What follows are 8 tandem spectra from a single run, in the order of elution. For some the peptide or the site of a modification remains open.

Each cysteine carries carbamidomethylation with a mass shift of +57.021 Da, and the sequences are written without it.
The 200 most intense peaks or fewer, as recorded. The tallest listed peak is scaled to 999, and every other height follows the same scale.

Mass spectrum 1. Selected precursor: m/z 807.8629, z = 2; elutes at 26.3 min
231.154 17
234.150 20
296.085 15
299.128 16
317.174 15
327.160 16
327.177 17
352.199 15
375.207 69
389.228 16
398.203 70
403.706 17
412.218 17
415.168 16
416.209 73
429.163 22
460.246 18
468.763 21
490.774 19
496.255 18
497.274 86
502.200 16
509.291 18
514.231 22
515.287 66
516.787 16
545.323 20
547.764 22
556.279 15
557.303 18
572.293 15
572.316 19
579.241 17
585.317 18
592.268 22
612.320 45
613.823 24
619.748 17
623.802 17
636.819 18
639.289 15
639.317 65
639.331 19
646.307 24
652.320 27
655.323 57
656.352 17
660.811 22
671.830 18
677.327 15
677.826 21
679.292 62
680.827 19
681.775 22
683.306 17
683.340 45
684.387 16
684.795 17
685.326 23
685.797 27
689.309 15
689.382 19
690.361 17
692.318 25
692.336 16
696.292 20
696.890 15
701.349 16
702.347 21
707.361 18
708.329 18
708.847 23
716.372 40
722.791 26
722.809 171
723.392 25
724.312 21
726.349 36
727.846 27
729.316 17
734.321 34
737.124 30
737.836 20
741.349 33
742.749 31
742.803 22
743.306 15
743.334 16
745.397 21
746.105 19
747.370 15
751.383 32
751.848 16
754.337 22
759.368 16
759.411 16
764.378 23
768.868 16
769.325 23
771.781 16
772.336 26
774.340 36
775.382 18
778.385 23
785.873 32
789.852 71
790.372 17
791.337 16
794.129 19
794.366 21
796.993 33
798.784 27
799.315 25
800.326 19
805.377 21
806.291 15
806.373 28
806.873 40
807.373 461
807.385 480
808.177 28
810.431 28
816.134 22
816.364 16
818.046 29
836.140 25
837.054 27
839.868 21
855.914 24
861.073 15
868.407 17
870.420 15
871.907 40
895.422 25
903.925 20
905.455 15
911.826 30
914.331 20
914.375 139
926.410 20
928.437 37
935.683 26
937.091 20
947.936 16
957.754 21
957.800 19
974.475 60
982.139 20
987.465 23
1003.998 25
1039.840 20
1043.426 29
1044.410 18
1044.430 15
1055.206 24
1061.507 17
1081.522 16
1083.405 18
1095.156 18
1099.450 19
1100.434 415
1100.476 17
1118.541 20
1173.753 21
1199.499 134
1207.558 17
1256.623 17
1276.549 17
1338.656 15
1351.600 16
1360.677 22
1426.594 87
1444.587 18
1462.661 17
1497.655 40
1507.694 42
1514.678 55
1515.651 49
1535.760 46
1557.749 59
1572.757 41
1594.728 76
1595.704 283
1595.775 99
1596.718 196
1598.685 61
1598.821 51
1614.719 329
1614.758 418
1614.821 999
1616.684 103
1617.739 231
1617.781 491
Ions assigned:
y5: 639.32
y6 +D: 754.34
y7 +C: 914.38
y8 +Q[Deamidated]: 1043.43
y9 +G: 1100.43
y10 +V: 1199.50
y12++ +GT: 679.29
y13 +S: 1444.59
y13++: 722.81
y14 +A: 1515.65
b5: 416.21
b6 +V: 515.29
b7 +G: 572.32
b8 +Q[Deamidated]: 701.35
y9-NH3: 1083.41
y13-H2O: 1426.59
y14-H2O: 1497.66
b5-H2O: 398.20
b6-H2O: 497.27
b8-H2O: 683.34
precursor: 1614.72
y8 13C: 1044.43
Suggested sequence: VASGTVGQ[Deamidated]CDTSFER
Conf.: firm
Mods: deamidation on Q8
Calculated monoisotopic mass: 1613.6992 Da
Intensity explained: 21%

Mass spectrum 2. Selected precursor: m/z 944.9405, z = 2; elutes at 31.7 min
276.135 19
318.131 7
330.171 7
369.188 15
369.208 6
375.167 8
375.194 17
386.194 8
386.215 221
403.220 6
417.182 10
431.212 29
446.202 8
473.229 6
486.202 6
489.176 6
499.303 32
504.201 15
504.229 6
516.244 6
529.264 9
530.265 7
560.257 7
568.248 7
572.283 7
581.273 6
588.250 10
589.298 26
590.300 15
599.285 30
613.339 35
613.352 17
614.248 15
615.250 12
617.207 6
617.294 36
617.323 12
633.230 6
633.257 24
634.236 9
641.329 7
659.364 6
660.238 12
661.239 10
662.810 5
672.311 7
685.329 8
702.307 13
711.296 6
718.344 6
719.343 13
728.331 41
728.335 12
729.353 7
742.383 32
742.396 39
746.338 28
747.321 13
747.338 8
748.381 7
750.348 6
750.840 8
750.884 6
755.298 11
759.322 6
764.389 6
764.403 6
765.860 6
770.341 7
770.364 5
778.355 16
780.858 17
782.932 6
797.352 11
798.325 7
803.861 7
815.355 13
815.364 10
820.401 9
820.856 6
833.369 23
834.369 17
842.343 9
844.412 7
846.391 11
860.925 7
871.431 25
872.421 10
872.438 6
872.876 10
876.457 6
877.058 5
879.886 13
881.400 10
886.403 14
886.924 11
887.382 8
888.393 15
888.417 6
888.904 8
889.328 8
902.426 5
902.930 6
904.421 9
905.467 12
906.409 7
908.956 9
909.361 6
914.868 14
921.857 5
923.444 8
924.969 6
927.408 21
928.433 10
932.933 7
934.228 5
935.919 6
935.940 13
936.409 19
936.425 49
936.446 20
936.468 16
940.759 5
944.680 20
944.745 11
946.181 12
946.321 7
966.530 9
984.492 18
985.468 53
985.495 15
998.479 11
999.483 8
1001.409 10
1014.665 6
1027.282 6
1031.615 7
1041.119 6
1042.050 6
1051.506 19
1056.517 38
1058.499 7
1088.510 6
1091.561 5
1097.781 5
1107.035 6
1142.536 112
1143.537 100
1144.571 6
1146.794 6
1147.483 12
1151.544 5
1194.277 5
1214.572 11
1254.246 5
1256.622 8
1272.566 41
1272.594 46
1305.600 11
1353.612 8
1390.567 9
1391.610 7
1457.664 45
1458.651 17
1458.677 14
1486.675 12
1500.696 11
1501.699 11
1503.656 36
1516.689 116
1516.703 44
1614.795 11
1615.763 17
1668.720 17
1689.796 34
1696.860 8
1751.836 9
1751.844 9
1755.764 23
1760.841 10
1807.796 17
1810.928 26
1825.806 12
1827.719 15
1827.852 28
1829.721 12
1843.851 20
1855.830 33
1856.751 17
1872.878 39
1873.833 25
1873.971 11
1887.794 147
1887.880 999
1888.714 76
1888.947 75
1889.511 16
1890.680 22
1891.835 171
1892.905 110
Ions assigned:
y3 +PNR: 386.22
y4 +I: 499.30
y5 +N: 613.34
y6 +E: 742.38
y7 +Q[Deamidated]: 871.43
y8 +N: 985.47
y9 +A: 1056.52
y10++ +S: 572.28
y11 +E: 1272.59
y15++: 888.39
b3 +ISE: 330.17
b4 +T: 431.21
b5 +W: 617.29
b6 +E: 746.34
b7 +S: 833.37
b8 +A: 904.42
b10 +NQ[Deamidated]: 1147.48
b12 +EN: 1390.57
b13 +I: 1503.66
y3-NH3: 369.19
y15-NH3++: 879.89
b5-H2O: 599.29
b6-H2O: 728.33
b7-H2O: 815.36
b8-H2O: 886.40
b9-NH3: 1001.41
a4: 403.22
a5: 589.30
a6: 718.34
precursor-H2O++: 935.94
precursor-NH3++: 936.43
internal SET: 318.13
a5 13C: 590.30
b6 13C: 747.34
b7 13C: 834.37
y7 13C: 872.44
precursor-H2O++ 13C: 936.45
Suggested sequence: ISETWESANQ[Deamidated]ENIPNR
Conf.: firm
Mods: deamidation on Q10
Calculated monoisotopic mass: 1887.8599 Da
Intensity explained: 21%

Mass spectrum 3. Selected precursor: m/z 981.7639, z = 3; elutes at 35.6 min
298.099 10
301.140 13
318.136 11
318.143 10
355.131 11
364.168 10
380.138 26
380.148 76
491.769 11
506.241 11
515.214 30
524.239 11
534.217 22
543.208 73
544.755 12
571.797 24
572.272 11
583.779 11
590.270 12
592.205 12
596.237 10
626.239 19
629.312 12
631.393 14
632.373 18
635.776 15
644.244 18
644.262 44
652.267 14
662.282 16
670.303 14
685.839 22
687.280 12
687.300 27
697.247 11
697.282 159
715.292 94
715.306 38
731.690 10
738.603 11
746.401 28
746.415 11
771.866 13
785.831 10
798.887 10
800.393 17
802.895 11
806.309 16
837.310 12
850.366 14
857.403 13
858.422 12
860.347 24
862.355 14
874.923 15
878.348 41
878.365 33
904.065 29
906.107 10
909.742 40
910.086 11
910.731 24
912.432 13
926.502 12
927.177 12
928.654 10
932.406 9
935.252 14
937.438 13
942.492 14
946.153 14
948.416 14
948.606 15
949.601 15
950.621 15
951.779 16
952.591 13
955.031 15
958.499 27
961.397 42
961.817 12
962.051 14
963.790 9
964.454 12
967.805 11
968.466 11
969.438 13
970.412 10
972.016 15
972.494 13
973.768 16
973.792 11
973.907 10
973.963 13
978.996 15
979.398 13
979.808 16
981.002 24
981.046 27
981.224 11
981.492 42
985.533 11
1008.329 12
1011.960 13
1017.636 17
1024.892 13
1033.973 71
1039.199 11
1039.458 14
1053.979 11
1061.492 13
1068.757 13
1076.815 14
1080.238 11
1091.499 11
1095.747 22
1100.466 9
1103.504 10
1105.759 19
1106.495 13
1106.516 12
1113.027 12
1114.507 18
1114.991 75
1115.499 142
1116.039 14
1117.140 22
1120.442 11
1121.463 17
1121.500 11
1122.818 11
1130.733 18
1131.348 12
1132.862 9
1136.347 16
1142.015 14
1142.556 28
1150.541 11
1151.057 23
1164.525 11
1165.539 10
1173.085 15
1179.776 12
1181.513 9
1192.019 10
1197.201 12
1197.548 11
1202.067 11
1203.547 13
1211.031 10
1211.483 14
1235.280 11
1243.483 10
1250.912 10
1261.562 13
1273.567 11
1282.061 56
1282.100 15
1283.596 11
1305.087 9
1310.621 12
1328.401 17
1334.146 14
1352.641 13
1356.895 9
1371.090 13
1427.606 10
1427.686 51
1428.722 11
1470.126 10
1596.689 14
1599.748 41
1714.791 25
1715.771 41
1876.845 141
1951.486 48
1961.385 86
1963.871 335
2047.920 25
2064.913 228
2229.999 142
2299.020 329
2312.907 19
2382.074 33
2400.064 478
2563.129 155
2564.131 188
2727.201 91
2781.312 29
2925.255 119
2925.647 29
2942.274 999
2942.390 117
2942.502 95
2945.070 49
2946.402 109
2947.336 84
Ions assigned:
y7: 746.40
y9++ +HV: 491.77
y10 +C: 1142.56
y10++: 571.80
y12++ +ID: 685.84
y13 +G: 1427.69
y14++ +D: 771.87
y15 +G: 1599.75
y16 +D: 1714.79
y20++: 1114.99
y24: 2727.20
b3 +TDY: 380.15
b4 +Y: 543.21
b5 +T: 644.26
b6 +A: 715.29
b7 +Y: 878.37
b8 +T: 979.40
b20: 2312.91
y12-H2O: 1352.64
y19-H2O: 2047.92
y20-NH3++: 1106.50
y21-NH3++: 1142.02
y22-H2O++: 1192.02
y23-H2O++: 1273.57
b5-H2O: 626.24
b6-H2O: 697.28
b7-H2O: 860.35
b8-H2O: 961.40
b10-H2O: 1211.48
a4: 515.21
a6: 687.30
a7: 850.37
y20++ 13C: 1115.50
Suggested sequence: TDYYTAYTSYDGDGIDCHVN[Deamidated]GKIEGK
Conf.: fair

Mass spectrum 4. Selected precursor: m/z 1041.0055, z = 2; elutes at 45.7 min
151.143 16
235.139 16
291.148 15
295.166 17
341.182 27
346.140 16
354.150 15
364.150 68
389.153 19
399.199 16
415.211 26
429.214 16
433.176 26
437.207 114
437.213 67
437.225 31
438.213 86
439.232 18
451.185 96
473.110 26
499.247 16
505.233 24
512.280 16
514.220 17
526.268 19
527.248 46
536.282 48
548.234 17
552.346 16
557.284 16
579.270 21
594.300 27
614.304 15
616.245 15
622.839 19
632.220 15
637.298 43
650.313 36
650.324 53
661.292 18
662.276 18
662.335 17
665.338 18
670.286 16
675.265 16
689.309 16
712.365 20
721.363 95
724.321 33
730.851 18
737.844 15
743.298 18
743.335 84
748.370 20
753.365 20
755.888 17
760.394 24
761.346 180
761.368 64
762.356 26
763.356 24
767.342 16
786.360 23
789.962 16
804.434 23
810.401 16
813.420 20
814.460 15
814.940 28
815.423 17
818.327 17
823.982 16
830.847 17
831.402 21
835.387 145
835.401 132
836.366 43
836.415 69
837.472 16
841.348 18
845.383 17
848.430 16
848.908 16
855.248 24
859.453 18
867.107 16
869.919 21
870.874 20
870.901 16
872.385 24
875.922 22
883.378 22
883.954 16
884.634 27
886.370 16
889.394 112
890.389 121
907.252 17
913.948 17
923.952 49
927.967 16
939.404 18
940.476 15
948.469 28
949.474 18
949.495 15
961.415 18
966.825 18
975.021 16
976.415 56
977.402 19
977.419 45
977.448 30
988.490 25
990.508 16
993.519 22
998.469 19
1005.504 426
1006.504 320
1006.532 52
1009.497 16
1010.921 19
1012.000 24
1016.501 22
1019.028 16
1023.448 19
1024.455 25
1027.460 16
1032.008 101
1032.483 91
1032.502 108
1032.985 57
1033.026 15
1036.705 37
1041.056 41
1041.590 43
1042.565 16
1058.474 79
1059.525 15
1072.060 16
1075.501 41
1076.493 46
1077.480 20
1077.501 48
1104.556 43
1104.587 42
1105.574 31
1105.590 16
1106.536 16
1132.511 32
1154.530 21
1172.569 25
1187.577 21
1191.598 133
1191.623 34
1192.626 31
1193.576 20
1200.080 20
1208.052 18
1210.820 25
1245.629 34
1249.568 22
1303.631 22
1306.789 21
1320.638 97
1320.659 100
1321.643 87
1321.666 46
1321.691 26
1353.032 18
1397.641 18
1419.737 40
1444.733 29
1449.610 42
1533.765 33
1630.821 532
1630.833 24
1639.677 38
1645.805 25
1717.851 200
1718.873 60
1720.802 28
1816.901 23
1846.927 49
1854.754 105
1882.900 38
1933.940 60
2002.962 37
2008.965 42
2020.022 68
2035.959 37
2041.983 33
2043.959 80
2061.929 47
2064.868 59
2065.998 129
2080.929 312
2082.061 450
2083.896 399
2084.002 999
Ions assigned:
y3 +FDR: 437.21
y4 +V: 536.28
y5 +N: 650.32
y6 +A: 721.36
y7 +N: 835.40
y9 +GI: 1005.50
y10 +V: 1104.59
y11 +S: 1191.62
y12 +Q[Deamidated]: 1320.66
y13 +V: 1419.74
y14 +N: 1533.77
y15 +P: 1630.82
y16 +S: 1717.85
y17 +E: 1846.93
y17++: 923.95
y18 +S: 1933.94
b3 +FSE: 364.15
b4 +S: 451.19
b5 +P: 548.23
b6 +N: 662.28
b7 +V: 761.35
b8 +Q[Deamidated]: 890.39
b10 +SV: 1076.49
y9-NH3: 988.49
y12-NH3: 1303.63
b3-H2O: 346.14
b4-H2O: 433.18
b7-H2O: 743.34
b8-H2O: 872.39
b10-H2O: 1058.47
precursor-H2O++: 1032.01
precursor-NH3++: 1032.48
internal NANV: 399.20
internal PNVQ[Deamidated]S: 527.25
b7 13C: 762.36
b7 13C2: 763.36
y9 13C: 1006.50
precursor-H2O++ 13C: 1032.50
precursor-NH3++ 13C: 1032.99
b10 13C: 1077.50
y10 13C: 1105.59
y11 13C: 1192.63
y12 13C: 1321.67
Suggested sequence: FSESPNVQ[Deamidated]SVGINANVFDR
Conf.: firm
Mods: deamidation on Q8
Calculated monoisotopic mass: 2079.9861 Da
Intensity explained: 36%

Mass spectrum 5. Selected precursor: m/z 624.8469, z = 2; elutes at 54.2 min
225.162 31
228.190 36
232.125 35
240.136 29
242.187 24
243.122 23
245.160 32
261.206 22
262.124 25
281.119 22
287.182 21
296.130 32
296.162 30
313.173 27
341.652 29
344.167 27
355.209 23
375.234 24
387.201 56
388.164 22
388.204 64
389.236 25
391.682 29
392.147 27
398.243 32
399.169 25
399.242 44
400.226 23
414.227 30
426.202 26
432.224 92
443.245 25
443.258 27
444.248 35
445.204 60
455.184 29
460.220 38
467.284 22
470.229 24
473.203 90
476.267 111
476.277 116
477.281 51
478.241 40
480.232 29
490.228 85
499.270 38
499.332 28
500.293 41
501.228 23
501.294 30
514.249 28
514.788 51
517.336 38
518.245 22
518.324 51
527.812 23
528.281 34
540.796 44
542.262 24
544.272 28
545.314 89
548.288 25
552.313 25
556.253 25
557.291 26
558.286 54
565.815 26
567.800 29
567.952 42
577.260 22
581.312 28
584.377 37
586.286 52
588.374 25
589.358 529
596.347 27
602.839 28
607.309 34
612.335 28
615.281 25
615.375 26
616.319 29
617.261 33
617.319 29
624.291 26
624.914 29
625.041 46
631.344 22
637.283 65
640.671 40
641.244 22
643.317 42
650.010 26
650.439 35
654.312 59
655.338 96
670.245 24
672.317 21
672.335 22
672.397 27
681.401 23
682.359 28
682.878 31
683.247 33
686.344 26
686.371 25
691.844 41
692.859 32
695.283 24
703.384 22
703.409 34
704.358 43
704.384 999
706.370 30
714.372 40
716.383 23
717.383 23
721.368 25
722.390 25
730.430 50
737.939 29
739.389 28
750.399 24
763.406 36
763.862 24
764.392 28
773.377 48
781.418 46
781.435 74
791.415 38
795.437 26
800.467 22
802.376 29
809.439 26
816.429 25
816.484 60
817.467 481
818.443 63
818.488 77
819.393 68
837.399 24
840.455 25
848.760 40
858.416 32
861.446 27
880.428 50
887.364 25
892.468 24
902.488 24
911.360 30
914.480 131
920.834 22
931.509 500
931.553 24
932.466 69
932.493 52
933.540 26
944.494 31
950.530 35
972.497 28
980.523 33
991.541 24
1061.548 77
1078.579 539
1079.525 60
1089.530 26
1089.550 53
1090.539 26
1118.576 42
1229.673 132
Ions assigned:
y3 +Q[Deamidated]IK: 389.24
y4 +S: 476.27
y5 +L: 589.36
y6 +D: 704.38
y7 +I: 817.47
y8 +N: 931.51
y9 +F: 1078.58
b4: 432.22
b5 +I: 545.31
y2-H2O: 242.19
y6-H2O: 686.37
y8-NH3: 914.48
y9-NH3: 1061.55
b5-NH3: 528.28
b6-NH3: 643.32
internal FNID: 490.23
Suggested sequence: GIFNIDLSQ[Deamidated]IK
Conf.: good
Mods: deamidation on Q9
Calculated monoisotopic mass: 1247.6762 Da
Intensity explained: 41%

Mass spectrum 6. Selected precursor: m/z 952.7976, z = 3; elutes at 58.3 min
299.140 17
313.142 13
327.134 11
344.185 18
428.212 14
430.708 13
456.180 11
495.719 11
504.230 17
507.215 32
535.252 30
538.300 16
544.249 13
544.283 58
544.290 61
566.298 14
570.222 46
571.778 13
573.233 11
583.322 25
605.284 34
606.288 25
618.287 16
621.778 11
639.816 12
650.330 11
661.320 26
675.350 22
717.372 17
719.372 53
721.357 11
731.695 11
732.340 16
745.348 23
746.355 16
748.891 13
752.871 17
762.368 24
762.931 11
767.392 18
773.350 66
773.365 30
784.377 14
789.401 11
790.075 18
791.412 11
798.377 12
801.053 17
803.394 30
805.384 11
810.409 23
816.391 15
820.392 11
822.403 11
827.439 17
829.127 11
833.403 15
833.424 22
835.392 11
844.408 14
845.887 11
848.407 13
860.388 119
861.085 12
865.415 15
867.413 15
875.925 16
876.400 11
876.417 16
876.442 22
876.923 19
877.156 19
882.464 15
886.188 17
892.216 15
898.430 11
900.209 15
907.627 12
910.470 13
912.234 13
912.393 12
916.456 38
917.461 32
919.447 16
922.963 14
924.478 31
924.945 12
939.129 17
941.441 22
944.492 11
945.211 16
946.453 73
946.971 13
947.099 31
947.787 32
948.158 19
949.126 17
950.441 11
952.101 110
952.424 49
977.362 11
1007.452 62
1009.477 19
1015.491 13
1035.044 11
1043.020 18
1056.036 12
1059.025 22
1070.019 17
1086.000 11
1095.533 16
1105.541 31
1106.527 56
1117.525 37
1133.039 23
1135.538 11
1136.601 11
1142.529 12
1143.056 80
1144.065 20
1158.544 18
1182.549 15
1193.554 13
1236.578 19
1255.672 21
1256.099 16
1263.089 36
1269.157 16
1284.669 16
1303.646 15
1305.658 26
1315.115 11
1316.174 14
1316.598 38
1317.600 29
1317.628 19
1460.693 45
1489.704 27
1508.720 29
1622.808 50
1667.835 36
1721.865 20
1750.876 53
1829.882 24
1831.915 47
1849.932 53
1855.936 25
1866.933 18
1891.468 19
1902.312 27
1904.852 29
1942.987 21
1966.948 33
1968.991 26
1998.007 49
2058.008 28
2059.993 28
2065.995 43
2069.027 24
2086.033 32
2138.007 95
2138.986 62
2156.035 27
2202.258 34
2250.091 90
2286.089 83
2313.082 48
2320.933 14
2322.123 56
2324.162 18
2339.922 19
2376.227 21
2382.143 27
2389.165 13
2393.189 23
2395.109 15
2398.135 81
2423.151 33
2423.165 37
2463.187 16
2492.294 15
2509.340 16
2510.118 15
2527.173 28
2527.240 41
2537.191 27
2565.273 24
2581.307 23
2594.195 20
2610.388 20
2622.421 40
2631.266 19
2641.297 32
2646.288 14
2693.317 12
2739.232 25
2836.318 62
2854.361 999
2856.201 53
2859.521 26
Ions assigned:
y5: 544.28
y7 +ND: 773.35
y8 +S: 860.39
y9 +F: 1007.45
y9++: 504.23
y10 +V: 1106.53
y11++ +E: 618.29
y17: 1966.95
y19 +NG: 2138.01
y21 +AI: 2322.12
y22 +T: 2423.17
y23 +N: 2537.19
b5: 535.25
b7 +AI: 719.37
b8 +N: 833.42
b14: 1508.72
b16 +IE: 1750.88
b16++: 875.93
b17 +V: 1849.93
b21: 2313.08
y9-NH3++: 495.72
b8-NH3: 816.39
b11-NH3: 1117.53
b16-NH3++: 867.41
b17-H2O: 1831.92
b17-H2O++: 916.46
b19-H2O: 2066.00
b23-H2O: 2463.19
Suggested sequence: VGYNTAINGPFN[Deamidated]KMIEVFSNDPANSR
Conf.: tentative
Also possible: VGYNTAIN[Deamidated]GPFNKMIEVFSNDPANSR (speculative)
The doubt is over which residue is modified.

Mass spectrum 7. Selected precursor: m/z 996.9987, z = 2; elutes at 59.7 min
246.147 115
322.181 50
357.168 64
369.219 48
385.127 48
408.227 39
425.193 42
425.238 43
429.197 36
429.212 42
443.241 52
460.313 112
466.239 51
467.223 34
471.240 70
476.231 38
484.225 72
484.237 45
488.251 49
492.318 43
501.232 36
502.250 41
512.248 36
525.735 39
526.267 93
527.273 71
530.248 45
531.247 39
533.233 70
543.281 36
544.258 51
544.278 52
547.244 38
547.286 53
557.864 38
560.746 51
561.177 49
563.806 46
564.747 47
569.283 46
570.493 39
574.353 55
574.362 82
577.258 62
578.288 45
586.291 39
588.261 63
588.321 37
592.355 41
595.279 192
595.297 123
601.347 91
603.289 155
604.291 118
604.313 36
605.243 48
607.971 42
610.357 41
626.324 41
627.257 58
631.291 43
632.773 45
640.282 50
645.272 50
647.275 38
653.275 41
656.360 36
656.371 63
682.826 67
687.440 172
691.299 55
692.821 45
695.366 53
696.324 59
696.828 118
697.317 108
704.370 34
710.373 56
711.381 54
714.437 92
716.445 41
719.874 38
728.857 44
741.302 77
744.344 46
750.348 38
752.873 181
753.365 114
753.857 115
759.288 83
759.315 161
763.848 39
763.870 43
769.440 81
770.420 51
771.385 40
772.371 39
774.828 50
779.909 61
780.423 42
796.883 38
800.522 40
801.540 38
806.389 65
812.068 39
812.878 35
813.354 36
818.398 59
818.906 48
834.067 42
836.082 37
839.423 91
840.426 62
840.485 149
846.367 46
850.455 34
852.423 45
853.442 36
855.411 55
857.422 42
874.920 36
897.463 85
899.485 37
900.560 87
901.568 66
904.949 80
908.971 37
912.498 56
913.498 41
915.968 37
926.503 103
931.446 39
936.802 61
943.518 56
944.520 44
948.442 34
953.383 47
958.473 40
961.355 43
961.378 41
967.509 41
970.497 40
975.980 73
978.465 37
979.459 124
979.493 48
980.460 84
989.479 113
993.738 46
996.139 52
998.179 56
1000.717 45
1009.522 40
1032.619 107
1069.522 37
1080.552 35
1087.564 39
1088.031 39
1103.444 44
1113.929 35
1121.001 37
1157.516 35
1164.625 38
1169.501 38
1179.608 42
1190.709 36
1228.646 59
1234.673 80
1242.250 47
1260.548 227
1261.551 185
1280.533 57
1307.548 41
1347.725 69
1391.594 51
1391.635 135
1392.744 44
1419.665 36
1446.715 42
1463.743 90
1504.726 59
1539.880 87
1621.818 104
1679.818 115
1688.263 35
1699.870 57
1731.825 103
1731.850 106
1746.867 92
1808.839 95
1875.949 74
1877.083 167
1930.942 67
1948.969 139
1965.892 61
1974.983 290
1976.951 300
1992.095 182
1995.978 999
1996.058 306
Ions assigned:
y4: 460.31
y5 +N: 574.35
y6 +L: 687.44
y7 +I: 800.52
y9 +MT: 1032.62
y11 +N[Deamidated]S: 1234.67
y13 +DN: 1463.74
y15 +DT: 1679.82
b4: 429.20
b5 +T: 530.25
b6 +D: 645.27
b7 +N: 759.32
b9 +N[Deamidated]S: 961.38
y13-NH3: 1446.72
y17-H2O++: 931.45
b6-H2O: 627.26
b7-H2O: 741.30
a5: 502.25
Suggested sequence: LAEDTDNN[Deamidated]SMTILNSLLK
Conf.: fair

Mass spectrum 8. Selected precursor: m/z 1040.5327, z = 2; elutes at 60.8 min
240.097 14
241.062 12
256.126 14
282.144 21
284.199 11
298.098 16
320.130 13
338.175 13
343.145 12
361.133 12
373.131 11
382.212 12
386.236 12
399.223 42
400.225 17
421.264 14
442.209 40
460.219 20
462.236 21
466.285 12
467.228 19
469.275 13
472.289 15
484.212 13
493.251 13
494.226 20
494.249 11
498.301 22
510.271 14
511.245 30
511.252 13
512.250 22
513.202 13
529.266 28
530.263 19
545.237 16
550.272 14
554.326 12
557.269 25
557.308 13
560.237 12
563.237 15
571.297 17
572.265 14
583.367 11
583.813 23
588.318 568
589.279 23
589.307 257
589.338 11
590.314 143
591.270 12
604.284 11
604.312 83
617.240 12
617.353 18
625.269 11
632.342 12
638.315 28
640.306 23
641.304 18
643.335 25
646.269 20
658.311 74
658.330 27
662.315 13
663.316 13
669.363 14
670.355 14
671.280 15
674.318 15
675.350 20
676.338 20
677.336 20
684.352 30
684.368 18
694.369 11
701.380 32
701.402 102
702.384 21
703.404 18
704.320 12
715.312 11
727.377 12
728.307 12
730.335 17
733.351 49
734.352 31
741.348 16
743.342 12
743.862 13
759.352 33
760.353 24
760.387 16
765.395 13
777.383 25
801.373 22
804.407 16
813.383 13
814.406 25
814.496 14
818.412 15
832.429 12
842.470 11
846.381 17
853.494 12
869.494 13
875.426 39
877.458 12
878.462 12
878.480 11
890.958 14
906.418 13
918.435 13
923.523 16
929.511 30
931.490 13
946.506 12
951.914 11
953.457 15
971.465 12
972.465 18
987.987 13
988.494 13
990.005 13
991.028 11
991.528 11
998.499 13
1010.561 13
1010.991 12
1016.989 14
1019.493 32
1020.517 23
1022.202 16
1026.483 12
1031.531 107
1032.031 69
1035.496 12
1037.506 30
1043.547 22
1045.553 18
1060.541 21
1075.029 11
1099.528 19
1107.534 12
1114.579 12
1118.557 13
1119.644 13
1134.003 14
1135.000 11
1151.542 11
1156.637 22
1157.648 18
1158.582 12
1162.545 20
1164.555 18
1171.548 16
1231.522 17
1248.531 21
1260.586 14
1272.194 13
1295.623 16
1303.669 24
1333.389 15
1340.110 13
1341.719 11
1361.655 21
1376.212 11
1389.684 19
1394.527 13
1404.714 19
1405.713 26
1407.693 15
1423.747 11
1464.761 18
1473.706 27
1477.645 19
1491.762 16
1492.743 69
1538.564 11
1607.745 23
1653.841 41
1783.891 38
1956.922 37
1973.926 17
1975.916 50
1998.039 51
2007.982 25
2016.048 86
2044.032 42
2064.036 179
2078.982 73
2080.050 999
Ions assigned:
y5: 588.32
y6 +I: 701.40
y7 +L: 814.50
y8 +D: 929.51
y9 +N: 1043.55
y10 +I: 1156.64
y11 +M[Oxidation]: 1303.67
y12 +T: 1404.71
y15++ +QTF: 890.96
b5: 529.27
b6 +F: 676.34
b7 +T: 777.38
b9 +M[Oxidation]I: 1037.51
b10 +N: 1151.54
b13 +DLI: 1492.74
y5-NH3: 571.30
y6-NH3: 684.37
y11-H2O++: 643.34
y14-NH3++: 818.41
b3-H2O: 282.14
b5-H2O: 511.25
b6-H2O: 658.31
b7-H2O: 759.35
b8-H2O: 906.42
b9-H2O: 1019.49
b12-H2O: 1361.66
precursor-H2O++: 1031.53
precursor: 2080.05
internal PNM: 343.15
internal PNMV: 442.21
b7-H2O 13C: 760.35
precursor-H2O++ 13C: 1032.03
y10 13C: 1157.65
y12 13C: 1405.71
Suggested sequence: Q[Deamidated]GLQTFTM[Oxidation]INDLIPNMVK
Conf.: fair
Also possible: QGLQ[Deamidated]TFTM[Oxidation]INDLIPNMVK (speculative)
The doubt is over which residue is modified.

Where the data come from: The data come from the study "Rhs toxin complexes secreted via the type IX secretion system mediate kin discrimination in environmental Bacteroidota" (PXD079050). Material from Chryseobacterium nematophagum was analysed. The sample: material: culture supernatant (secreted proteins); time: overnight culture; extract: TCA precipitation. The protease used was trypsin. Mass spectrometer: timsTOF HT.